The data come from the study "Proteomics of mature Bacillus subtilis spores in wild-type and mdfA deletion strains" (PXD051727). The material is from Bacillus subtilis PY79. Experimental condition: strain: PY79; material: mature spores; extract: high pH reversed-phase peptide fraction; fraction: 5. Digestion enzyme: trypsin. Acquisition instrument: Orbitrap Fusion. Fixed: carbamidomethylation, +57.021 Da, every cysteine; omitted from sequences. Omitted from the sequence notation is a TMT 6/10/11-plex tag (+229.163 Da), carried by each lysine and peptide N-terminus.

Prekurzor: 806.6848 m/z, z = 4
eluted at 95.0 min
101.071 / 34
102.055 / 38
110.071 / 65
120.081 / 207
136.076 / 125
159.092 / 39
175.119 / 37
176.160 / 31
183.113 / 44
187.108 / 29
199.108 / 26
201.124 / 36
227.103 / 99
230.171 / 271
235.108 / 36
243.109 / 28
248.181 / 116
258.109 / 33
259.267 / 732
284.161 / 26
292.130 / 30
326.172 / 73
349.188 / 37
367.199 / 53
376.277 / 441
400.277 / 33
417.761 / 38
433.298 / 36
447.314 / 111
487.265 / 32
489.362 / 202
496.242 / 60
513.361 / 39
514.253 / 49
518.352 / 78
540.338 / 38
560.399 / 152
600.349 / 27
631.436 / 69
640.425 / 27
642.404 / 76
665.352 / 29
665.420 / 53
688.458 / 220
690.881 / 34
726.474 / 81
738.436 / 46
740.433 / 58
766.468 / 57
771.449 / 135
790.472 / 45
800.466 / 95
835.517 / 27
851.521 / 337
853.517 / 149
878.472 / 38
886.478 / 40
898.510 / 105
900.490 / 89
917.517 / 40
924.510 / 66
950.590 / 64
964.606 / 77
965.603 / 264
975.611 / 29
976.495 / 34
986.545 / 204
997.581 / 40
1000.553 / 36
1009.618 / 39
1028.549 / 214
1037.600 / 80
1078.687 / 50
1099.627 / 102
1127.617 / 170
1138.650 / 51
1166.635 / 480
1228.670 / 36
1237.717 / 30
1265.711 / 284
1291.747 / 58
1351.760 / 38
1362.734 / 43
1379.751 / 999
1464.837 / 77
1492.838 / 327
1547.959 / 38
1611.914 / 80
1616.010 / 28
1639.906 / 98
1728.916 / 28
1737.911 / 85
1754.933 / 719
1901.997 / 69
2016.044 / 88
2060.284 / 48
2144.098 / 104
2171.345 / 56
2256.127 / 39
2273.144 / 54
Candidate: RPEQPSIEVNLFDFNQEVYGAAIK isolated at M+1 (0.75); alternatively RPEQPSIEVNLFDFDQEVYGAAIK (0.10)
Different peptides fit this precursor.
Fragment annotation under the best match: 101.071 imm(Q), 102.055 imm(E), 120.081 imm(F), 136.076 imm(Y), 183.113 int. SI-H2O, 199.108 int. PE-CO, 201.124 int. SI, 227.103 int. PE, 230.171 whole tag, 243.109 int. NQ, 258.109 int. EQ, 292.130 int. YGA, 376.277 y1, 489.362 y2, 560.399 y3, 631.436 y4, 688.458 y5, 740.433 b4, 851.521 y6, 924.510 b6, 950.590 y7, 1037.600 b7, 1138.650 a8, 1166.635 b8, 1237.717 a9, 1265.711 b9, 1351.760 a10, 1362.734 b10-NH3, 1379.751 b10, 1464.837 a11, 1492.838 b11, 1611.914 a12, 1639.906 b12, 1737.911 b13-NH3, 1754.933 b13, 1901.997 b14, 2016.044 b15, 2144.098 b16, 2256.127 b17-NH3, 2273.144 b17